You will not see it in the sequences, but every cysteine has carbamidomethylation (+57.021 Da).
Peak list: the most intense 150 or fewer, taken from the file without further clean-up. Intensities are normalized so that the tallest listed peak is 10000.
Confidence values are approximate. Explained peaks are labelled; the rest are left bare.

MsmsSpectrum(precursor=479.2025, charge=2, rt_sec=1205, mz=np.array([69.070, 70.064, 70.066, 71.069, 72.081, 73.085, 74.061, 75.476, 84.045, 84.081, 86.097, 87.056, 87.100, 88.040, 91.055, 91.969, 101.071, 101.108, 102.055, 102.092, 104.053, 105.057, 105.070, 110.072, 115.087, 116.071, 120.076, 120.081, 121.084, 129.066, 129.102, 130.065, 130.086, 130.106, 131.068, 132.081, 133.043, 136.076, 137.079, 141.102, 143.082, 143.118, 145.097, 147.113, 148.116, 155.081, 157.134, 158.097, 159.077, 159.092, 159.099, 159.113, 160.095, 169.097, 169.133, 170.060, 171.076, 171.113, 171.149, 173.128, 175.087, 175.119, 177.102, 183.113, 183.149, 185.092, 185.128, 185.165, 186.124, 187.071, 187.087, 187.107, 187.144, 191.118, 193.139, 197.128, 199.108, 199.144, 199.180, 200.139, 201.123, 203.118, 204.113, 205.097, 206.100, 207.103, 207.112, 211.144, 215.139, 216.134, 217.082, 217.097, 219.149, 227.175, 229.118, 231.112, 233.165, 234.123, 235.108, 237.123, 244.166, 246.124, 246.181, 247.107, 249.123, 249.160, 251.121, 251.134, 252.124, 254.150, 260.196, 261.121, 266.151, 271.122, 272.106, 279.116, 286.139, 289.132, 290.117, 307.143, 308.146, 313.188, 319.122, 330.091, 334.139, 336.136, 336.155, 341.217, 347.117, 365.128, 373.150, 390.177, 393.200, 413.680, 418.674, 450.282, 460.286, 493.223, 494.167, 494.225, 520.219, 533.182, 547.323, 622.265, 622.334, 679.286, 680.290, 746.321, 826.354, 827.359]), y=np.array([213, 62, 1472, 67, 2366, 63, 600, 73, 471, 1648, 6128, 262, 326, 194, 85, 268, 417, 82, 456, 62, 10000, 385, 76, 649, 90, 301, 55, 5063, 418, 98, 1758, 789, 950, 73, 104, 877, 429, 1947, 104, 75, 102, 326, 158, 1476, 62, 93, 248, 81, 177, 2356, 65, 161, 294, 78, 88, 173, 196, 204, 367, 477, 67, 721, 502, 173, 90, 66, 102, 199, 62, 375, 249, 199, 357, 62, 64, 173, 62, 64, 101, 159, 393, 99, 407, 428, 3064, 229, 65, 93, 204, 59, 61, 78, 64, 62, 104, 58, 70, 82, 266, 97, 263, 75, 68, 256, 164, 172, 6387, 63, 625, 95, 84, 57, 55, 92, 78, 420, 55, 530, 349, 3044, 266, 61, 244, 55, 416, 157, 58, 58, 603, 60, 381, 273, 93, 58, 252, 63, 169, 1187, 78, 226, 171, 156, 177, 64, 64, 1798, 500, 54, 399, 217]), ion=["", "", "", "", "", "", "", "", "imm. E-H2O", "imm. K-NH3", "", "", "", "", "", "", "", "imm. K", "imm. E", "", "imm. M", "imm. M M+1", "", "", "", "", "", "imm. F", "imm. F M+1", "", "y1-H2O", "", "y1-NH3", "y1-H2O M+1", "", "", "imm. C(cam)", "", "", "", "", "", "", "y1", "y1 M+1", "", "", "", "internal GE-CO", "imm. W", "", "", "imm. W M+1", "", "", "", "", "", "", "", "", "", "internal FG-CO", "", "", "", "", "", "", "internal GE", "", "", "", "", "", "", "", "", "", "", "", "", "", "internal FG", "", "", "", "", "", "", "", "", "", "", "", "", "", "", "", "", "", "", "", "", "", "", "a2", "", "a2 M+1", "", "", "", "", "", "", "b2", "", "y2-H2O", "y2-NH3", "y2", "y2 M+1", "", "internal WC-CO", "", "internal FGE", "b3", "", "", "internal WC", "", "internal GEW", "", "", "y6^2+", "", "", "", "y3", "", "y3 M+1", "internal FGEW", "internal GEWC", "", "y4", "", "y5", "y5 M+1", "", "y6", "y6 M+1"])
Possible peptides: {"MFGEWCK": "99%"}
Chemical formula: C43H60N10O11S2; Calculated mass: 956.3884 Da; Precursor mass error: +2.1 ppm; Explained intensity: 59%; Bond coverage: 6 of 6; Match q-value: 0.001; Precursor neutral mass: 956.390 Da; Residues the ladder does not order: none

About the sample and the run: Protein cleavage by trypsin. Acquisition details: instrument Q Exactive, fragmentation HCD.